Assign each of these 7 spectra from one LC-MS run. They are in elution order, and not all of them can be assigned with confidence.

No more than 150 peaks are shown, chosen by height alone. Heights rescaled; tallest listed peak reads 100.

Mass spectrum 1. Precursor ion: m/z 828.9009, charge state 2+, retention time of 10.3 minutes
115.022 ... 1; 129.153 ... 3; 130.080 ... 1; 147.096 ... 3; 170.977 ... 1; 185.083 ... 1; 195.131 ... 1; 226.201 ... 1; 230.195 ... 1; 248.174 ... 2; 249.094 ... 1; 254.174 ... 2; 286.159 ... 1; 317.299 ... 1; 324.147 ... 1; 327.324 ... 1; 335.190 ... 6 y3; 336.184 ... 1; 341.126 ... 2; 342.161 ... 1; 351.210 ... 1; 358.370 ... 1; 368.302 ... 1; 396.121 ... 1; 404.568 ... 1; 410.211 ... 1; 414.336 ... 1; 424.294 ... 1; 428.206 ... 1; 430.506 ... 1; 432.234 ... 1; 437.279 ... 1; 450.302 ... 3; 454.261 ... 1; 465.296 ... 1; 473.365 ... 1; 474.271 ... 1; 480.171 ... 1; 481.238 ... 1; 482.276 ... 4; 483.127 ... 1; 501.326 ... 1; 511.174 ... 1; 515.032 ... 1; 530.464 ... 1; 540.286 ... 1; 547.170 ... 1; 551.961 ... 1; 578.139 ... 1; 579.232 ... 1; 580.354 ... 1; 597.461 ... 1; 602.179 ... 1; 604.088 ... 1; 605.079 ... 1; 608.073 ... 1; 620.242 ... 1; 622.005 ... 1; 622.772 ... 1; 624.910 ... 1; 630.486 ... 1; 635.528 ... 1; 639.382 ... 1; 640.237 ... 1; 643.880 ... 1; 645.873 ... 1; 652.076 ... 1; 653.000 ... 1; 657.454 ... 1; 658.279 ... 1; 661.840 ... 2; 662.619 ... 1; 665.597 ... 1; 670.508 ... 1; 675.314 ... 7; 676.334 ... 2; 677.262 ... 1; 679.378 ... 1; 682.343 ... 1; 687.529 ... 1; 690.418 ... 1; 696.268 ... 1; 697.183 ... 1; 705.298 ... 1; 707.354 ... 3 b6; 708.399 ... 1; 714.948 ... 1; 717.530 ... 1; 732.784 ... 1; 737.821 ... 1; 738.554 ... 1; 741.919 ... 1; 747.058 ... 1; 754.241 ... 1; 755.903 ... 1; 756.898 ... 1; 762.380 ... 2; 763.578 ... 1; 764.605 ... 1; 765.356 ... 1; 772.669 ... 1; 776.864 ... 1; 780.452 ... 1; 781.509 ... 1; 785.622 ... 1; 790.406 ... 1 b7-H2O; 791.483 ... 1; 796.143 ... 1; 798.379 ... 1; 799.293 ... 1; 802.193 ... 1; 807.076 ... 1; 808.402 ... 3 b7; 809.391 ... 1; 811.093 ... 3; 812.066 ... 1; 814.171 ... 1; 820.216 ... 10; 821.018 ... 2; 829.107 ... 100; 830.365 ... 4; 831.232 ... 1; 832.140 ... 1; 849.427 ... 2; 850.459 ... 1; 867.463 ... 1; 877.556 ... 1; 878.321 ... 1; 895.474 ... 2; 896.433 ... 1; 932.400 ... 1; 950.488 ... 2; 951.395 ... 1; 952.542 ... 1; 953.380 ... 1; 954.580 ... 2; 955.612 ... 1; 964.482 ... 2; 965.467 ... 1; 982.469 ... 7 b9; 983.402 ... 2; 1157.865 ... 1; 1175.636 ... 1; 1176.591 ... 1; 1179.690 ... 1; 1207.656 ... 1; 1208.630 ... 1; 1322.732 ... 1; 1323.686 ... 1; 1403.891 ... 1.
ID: PRNNPQTSSPQDSTK
Reliability: 0.90
PTMs: none
Mass error: +0.6 ppm
Bonds covered: 4 of 14
Order not shown by the fragments: P1-Q6, P10-D12, S13-K15

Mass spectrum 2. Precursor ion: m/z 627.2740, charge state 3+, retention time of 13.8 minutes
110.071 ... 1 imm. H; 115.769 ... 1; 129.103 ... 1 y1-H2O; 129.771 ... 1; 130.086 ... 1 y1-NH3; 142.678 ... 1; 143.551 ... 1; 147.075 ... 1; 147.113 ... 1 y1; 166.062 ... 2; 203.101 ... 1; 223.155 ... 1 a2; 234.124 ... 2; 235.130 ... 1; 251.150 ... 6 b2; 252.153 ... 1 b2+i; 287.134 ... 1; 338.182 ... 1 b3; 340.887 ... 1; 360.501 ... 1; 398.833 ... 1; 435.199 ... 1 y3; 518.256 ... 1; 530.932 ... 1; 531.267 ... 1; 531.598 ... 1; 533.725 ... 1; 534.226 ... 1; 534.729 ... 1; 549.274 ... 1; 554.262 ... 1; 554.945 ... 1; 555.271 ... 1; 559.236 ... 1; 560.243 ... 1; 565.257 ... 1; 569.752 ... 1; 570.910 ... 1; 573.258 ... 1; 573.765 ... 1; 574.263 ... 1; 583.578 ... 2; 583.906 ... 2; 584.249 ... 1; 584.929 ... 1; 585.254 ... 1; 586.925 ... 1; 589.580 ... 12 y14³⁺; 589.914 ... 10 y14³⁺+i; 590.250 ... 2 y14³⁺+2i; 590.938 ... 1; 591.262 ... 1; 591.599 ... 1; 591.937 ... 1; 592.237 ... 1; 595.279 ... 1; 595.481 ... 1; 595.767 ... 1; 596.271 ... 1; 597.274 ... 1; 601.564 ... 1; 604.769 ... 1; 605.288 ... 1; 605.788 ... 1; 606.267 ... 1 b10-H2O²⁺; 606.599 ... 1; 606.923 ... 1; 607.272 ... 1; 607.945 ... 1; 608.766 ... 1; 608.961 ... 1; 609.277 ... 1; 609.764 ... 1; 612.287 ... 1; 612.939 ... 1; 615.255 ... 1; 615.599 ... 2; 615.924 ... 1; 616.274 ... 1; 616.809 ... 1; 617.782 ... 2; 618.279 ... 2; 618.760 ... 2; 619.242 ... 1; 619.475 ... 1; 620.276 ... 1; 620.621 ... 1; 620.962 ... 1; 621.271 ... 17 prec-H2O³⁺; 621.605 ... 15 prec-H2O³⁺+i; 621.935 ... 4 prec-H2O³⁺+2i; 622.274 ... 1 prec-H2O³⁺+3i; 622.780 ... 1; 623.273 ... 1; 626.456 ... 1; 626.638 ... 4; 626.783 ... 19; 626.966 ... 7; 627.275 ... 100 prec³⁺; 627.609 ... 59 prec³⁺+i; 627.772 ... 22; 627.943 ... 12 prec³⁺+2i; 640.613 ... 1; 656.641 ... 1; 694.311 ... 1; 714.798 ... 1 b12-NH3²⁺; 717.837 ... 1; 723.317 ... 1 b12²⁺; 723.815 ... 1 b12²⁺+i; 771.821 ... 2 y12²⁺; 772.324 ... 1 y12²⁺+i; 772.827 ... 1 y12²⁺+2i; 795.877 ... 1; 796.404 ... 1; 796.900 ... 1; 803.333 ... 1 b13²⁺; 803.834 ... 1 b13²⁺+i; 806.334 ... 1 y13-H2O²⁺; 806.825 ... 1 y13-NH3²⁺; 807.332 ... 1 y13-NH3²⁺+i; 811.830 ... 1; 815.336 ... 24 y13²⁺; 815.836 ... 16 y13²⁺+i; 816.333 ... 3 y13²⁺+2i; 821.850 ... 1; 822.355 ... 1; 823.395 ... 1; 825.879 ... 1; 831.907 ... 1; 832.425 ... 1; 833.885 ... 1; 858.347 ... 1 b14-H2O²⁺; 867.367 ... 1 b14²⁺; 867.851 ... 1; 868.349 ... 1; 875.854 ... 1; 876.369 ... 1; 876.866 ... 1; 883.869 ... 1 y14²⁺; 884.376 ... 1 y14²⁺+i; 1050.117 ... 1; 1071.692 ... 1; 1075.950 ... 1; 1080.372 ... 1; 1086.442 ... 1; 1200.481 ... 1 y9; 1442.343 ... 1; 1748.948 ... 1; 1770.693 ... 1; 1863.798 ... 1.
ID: IHSGERPYEC(+57.02)SEC(+57.02)QK
Reliability: 0.90
PTMs: carbamidomethylation on C10 and carbamidomethylation on C13
Mass error: +0.7 ppm
Bonds covered: 7 of 14
Order not shown by the fragments: G4-R6, P7-E12

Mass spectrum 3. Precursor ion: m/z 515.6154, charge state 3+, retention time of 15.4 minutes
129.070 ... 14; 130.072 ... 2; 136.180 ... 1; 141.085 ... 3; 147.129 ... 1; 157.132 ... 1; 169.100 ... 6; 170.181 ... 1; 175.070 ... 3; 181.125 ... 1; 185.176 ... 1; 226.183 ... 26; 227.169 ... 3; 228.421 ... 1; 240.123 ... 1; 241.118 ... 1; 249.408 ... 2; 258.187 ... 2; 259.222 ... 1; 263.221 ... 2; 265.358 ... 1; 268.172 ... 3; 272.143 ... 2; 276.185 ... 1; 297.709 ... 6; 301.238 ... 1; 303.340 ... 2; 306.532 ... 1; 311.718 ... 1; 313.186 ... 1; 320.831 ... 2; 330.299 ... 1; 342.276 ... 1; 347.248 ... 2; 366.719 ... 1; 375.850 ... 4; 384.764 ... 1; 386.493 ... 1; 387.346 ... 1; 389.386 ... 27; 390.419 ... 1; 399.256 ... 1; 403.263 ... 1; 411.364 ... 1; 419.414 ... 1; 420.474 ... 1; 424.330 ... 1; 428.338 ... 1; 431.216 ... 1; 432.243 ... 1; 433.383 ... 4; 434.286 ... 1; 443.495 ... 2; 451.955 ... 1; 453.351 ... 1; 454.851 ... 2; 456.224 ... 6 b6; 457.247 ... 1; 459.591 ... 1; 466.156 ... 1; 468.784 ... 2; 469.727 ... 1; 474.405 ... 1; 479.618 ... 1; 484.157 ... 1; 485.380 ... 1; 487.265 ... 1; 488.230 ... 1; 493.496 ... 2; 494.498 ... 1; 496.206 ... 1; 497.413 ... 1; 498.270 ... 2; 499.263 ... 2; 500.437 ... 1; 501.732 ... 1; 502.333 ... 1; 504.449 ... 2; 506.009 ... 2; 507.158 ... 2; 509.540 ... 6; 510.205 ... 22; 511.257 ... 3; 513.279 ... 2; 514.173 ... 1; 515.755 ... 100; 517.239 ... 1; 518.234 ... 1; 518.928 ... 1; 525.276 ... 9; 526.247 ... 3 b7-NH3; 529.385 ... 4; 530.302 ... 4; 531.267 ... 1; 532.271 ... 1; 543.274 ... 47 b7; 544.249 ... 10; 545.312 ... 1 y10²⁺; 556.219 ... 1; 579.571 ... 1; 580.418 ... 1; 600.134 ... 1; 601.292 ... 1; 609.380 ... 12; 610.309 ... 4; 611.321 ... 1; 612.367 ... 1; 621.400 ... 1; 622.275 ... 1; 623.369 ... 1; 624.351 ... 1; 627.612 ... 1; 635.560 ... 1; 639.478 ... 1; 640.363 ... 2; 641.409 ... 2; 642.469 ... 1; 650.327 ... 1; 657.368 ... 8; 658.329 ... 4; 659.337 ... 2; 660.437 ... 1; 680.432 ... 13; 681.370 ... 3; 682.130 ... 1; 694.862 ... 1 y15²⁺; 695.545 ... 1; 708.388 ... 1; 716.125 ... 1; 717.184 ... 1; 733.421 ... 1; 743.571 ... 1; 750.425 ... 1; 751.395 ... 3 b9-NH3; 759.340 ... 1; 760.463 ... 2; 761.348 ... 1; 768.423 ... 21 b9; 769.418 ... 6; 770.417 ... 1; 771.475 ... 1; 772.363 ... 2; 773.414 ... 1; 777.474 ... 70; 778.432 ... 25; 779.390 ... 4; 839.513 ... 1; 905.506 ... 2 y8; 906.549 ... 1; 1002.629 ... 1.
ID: RGGAGGSPKPAVYATR
Reliability: 0.75
Also possible: something unlisted (0.25)

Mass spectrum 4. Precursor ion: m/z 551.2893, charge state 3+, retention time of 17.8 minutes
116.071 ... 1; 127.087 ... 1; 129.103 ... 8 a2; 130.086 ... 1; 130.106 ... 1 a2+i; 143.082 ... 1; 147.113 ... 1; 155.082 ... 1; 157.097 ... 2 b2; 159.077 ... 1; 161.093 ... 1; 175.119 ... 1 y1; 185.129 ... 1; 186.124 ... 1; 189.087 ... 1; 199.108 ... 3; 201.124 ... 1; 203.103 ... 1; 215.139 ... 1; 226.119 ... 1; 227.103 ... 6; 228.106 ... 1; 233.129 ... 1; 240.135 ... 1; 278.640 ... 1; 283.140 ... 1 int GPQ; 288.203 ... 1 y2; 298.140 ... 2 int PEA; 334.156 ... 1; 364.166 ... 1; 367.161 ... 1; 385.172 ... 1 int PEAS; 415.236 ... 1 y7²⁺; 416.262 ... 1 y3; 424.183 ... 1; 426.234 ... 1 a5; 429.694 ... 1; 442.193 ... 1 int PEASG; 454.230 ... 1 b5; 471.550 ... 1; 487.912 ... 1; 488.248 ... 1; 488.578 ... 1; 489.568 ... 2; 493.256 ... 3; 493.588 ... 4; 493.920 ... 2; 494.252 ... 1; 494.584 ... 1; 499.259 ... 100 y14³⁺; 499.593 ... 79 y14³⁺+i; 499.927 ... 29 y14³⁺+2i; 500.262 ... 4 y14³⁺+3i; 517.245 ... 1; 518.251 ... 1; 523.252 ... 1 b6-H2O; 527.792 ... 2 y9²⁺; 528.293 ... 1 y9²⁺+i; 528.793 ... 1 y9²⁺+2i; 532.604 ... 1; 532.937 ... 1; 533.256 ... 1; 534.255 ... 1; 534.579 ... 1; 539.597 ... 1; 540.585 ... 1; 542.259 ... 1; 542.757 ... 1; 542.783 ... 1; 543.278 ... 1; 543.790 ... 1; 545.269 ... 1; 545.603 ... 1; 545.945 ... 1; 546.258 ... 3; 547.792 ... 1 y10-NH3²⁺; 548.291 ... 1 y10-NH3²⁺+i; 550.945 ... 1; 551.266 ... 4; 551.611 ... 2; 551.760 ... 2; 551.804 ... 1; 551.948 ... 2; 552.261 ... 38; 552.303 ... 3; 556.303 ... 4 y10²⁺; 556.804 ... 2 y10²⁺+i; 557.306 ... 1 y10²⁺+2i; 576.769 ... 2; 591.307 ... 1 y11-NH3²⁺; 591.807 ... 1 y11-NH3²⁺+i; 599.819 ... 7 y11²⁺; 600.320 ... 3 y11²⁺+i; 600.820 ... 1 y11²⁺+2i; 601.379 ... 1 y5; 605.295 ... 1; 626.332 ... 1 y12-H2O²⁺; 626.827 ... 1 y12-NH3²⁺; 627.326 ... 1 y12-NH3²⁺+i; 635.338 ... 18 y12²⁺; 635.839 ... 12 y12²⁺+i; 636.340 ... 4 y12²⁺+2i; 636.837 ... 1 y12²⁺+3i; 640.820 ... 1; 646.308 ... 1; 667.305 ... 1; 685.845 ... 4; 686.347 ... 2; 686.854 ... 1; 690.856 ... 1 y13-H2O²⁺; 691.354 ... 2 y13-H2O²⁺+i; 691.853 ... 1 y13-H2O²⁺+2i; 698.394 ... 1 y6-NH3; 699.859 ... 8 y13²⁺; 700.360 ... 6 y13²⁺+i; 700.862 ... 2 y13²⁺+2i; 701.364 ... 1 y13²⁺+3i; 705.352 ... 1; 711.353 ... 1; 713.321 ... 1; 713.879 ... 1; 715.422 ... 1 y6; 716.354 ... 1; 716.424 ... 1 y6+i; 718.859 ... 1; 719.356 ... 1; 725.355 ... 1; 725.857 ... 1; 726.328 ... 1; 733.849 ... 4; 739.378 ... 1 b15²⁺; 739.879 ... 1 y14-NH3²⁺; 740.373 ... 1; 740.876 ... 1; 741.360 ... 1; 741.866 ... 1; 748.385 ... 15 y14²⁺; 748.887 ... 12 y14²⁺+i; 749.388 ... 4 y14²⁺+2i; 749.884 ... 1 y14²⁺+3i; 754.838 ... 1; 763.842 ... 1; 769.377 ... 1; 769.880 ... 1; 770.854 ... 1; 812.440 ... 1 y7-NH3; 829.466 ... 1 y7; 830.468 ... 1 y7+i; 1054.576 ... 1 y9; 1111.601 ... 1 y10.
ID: GVPEASGPQNNGKQLR
Reliability: 0.90
PTMs: none
Mass error: +1.4 ppm
Bonds covered: 12 of 15
Order not shown by the fragments: G1-V2, P8-Q9, G12-K13

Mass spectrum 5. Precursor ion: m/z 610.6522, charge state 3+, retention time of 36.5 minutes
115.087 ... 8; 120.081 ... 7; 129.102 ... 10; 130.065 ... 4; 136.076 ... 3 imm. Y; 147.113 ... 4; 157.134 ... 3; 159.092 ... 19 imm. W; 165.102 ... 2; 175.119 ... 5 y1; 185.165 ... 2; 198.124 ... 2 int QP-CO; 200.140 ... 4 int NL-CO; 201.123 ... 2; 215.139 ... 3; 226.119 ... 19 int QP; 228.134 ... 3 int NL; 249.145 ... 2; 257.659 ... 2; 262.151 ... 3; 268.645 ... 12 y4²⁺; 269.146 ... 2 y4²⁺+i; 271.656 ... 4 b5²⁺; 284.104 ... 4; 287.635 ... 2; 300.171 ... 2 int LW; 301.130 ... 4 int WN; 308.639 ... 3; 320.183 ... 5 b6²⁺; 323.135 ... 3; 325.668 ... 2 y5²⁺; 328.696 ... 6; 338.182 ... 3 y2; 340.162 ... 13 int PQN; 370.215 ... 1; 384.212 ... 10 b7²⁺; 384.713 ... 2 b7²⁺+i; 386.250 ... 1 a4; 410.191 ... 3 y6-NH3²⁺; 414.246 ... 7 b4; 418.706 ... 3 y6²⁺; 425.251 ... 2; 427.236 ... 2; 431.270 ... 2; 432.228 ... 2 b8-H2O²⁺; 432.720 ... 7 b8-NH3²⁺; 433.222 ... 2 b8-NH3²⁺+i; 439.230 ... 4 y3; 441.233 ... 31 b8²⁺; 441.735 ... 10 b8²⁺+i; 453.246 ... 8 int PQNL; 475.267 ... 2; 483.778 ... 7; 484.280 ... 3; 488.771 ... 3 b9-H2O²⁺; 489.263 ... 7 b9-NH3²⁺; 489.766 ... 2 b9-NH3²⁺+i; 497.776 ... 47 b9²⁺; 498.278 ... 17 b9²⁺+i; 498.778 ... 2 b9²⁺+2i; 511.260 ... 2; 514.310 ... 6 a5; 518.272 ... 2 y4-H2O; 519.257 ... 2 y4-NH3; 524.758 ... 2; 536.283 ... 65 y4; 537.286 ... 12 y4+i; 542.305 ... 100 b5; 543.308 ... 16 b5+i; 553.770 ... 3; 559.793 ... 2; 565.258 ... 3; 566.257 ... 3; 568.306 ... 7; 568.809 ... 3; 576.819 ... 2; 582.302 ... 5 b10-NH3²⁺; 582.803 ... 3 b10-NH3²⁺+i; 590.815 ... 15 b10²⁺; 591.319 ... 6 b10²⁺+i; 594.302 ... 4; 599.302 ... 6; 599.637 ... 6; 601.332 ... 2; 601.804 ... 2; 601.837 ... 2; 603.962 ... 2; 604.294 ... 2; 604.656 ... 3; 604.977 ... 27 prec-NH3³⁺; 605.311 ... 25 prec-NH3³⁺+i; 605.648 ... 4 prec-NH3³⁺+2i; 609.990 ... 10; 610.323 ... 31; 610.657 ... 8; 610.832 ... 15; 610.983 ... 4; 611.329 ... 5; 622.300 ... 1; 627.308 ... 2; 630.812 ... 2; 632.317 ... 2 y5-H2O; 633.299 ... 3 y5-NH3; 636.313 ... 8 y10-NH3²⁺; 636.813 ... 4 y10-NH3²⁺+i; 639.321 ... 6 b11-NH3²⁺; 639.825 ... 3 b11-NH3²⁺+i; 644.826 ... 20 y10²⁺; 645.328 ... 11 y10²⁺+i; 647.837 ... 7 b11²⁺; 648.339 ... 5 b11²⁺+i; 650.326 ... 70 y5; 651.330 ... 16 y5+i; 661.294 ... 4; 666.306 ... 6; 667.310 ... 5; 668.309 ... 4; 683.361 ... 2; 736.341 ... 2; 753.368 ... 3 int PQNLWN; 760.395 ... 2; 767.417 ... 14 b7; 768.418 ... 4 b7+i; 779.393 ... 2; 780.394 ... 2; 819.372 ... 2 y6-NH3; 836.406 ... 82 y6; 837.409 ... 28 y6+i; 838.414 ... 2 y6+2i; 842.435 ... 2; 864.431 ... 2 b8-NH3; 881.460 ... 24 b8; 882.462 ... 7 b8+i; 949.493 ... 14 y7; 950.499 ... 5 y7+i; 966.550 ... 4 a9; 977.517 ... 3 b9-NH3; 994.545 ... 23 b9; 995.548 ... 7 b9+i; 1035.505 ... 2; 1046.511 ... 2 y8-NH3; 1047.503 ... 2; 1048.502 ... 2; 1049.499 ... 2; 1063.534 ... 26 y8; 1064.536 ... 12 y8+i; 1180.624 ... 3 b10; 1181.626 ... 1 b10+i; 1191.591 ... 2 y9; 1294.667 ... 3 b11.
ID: SRGLQPQNLWNPTYR
Reliability: 0.99
PTMs: none
Mass error: +0.8 ppm
Bonds covered: 11 of 14
Order not shown by the fragments: S1-L4

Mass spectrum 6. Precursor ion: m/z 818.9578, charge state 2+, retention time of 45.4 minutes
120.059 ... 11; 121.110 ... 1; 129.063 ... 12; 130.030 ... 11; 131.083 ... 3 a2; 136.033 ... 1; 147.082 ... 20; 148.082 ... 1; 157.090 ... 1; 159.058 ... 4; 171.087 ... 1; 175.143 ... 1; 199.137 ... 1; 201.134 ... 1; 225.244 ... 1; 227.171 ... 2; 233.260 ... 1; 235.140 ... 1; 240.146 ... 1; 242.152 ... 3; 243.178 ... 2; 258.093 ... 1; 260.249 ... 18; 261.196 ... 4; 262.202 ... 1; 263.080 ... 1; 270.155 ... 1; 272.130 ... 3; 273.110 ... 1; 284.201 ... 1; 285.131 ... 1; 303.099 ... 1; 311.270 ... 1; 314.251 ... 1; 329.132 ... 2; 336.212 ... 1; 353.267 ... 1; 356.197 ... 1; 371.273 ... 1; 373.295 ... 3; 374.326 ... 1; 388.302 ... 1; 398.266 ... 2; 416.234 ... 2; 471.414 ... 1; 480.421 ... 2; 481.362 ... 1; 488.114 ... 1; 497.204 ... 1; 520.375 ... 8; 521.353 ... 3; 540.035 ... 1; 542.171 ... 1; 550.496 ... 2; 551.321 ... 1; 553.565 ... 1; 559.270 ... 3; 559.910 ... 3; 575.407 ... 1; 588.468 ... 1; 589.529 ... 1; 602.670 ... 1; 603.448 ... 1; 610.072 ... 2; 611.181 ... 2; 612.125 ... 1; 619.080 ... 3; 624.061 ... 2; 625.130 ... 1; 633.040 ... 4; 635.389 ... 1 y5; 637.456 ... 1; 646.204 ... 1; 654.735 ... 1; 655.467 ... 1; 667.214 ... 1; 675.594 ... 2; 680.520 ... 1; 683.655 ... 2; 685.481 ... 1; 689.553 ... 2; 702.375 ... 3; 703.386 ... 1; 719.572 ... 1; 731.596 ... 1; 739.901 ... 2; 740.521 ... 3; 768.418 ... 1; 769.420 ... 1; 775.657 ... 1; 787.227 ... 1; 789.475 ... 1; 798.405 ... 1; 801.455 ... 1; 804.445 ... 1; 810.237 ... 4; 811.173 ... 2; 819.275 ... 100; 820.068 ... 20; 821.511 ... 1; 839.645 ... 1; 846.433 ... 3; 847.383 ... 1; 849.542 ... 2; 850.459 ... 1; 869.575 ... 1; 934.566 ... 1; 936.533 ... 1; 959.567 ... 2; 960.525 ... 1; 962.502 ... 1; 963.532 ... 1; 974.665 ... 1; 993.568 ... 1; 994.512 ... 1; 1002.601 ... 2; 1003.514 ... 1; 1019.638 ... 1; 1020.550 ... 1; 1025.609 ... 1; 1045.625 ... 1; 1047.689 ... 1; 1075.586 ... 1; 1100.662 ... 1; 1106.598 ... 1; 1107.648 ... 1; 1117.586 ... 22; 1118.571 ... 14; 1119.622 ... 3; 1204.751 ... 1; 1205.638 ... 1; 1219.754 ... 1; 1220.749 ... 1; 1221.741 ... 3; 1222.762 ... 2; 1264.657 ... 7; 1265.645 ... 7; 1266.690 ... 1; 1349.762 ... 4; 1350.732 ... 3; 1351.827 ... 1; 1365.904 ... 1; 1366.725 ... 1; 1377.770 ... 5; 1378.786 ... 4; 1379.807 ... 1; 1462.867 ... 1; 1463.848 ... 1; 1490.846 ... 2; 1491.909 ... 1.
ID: SALGSPVRAYDFLLK
Reliability: 0.60
Also possible: something unlisted (0.40)

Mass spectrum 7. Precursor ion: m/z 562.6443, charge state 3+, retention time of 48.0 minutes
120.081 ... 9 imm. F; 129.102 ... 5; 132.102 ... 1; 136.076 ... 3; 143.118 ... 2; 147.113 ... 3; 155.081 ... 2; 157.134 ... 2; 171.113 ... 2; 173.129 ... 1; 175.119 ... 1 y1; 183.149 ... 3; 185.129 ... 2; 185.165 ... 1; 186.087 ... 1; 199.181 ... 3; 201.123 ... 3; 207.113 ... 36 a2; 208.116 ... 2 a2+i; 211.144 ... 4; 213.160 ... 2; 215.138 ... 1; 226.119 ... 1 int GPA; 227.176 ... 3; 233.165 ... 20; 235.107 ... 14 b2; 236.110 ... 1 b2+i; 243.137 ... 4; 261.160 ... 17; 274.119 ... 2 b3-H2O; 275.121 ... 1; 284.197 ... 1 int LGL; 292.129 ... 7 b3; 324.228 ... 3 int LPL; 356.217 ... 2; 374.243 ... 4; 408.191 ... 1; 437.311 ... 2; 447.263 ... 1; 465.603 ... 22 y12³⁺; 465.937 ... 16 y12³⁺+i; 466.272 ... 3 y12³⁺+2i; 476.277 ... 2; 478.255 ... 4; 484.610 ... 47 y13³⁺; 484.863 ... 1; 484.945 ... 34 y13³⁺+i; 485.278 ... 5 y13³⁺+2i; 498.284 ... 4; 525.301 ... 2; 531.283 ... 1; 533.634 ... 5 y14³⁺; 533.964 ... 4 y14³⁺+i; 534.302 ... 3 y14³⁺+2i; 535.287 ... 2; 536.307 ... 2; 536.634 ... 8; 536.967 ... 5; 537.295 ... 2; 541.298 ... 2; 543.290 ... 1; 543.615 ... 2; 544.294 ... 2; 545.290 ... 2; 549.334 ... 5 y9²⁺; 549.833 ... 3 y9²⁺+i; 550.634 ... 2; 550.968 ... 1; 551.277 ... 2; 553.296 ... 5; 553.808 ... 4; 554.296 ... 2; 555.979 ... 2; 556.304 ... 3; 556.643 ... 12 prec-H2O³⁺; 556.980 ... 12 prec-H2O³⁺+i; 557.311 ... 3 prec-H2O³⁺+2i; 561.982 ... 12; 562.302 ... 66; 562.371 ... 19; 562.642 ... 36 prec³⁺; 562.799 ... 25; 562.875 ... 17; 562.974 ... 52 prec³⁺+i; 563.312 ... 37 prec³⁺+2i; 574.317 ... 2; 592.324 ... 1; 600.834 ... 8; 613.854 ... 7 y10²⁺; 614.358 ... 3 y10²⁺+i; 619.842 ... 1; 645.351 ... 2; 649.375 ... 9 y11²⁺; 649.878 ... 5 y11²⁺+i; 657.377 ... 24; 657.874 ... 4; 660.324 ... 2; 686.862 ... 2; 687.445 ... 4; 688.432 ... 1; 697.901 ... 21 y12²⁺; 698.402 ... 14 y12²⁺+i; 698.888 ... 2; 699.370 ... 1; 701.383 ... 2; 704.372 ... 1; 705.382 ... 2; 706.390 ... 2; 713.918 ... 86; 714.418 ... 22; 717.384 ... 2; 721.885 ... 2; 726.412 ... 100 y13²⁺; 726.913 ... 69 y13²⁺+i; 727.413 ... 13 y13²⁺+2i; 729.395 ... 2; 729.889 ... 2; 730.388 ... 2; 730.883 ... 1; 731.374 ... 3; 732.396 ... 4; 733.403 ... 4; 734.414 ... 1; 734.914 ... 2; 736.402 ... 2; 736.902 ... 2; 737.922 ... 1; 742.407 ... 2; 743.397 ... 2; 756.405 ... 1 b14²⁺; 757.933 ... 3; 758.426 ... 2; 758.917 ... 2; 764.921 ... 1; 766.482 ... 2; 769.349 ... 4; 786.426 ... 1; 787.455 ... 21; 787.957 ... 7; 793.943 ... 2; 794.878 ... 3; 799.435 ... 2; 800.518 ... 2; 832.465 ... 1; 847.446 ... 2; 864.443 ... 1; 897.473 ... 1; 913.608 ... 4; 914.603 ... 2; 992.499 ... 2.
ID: SFGPAEC(+57.02)LGLRLPLR
Reliability: 0.90
PTMs: carbamidomethylation on C7
Mass error: +1.6 ppm
Bonds covered: 7 of 14
Order not shown by the fragments: C7-L14

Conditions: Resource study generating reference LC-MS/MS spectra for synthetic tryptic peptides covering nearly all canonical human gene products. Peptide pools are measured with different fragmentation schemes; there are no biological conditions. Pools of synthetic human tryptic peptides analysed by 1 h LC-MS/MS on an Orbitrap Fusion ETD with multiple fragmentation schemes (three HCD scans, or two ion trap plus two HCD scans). Sample conditions: run type: standard. Precursor fragmentation: HCD. Material: synthetic peptides.